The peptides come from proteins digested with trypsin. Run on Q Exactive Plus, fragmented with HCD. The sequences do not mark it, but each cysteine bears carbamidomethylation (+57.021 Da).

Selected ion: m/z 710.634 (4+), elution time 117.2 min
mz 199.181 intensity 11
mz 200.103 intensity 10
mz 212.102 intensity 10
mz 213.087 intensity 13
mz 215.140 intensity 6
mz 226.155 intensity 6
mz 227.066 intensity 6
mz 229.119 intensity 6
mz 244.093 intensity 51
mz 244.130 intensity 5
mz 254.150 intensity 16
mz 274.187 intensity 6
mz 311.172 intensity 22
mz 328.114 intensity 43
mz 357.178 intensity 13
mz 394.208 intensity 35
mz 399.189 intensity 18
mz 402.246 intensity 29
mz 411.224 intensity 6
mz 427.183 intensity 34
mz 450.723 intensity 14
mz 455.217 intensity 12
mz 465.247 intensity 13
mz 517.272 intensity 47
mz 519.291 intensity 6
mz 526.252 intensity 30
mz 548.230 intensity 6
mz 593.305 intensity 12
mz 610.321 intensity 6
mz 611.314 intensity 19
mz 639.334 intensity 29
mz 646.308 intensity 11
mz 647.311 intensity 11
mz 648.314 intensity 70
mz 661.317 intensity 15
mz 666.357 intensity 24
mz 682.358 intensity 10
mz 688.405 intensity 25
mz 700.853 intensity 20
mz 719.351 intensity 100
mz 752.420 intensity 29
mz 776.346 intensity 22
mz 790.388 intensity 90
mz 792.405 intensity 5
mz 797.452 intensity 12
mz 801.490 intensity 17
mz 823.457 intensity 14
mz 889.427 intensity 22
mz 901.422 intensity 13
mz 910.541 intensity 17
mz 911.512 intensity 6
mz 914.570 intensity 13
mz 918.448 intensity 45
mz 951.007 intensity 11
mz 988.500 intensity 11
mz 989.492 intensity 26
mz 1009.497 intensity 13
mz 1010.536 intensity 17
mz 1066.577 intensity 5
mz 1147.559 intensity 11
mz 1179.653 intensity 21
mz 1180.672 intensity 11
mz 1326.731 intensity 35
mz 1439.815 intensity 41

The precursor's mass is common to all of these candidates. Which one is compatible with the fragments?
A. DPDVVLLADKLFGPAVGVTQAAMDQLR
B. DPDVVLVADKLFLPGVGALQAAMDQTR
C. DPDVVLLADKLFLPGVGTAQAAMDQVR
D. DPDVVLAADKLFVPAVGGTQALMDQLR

Answer: C

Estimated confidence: very high, 99%
Annotated peaks:
y6	719.351
y7	790.388
y5	648.314
internal-DQ	244.093
y4	517.272
y8	918.448
b3	328.114
b13	1439.815
b12	1326.731
b4	427.183
b5	526.252
b7	752.420
y3	402.246
b6	639.334
y9	989.492
internal-PGVG	311.172
b11	1179.653
y14^2	700.853
a4	399.189
internal-PGV	254.150
y8-H2O^2	450.723
b8	823.457
y8-NH3	901.422
b2	213.087
b15^2	797.452
y11	1147.559
internal-AQ	200.103
internal-PDVV	411.224
y2	274.187
b10	1066.577
internal-DK	244.130